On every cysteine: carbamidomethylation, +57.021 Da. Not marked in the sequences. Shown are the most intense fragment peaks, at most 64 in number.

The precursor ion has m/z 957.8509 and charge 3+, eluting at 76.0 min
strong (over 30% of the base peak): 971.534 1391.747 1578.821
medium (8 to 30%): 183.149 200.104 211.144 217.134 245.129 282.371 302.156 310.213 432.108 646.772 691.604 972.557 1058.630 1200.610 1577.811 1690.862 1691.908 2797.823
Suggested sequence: MLGTQAAGAAPLVLGEPVSHPETIATAIR
Posterior probability: 0.60
Fragment annotation: int. PL-CO (183.149) | int. PL (211.144) | a2 (217.134) | b2 (245.129) | b3 (302.156) | y9 (971.534) | y13 (1391.747) | b17 (1577.811) | b17 M+1 (1578.821) | y16 (1690.862)

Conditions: Organism(s): Mycobacterium tuberculosis. Recorded for this sample: material: cells; medium: Middlebrook 7H9 with OADC; extract: whole-cell lysate, in-gel trypsin digest. enzyme=trypsin. MS instrument: Q Exactive.